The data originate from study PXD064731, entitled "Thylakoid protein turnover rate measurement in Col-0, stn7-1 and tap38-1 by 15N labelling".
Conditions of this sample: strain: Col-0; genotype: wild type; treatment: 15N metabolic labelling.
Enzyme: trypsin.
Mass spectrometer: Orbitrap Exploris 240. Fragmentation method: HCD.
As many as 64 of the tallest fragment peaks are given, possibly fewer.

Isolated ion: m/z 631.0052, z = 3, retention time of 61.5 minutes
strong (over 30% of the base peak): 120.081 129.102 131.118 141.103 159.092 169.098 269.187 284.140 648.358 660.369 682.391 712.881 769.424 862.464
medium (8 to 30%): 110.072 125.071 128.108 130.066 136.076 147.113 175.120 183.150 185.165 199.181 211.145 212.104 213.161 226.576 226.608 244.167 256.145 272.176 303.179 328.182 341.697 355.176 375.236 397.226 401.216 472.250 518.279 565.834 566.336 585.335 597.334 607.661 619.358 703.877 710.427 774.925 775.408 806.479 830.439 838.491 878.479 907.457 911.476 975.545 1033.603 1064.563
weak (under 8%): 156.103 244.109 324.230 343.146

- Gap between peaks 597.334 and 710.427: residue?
  gap=113.093; residue=leucine or isoleucine (L/I); residue mass=113.084

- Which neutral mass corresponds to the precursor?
  Subtract 1.00728 from the m/z and multiply the result by 3: 1889.994 Da.

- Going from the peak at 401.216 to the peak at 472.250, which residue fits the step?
  The distance between the peaks is 71.034, which fits the residue mass of alanine (A), 71.037.

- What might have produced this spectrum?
  IPLLC(cam)IQAANDPIAPER
Match probability: 0.90
Runners-up: -

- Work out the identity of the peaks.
  y6 682.391; y1 175.120; y4 472.250; a2 183.150; y6 2+ 341.697; b2 211.145; y8 911.476; y3 401.216; y5 585.335; b5 597.334; y14-H2O 2+ 775.408; b7 838.491; b6 710.427; b3 324.230

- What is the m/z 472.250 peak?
  The m/z 472.250 peak is y4, meaning the last 4 residues (APER), charge 1+.

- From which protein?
  (thale cress) hypothetical protein (AT9943_LOCUS13278, A0A7G2EVQ0), residues 434 to 450 (other genes whose proteins hold it: 5).

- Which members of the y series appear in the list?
  y1, y3, y4, y5, y6 and y8.

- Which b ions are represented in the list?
  b2, b3, b5, b6 and b7.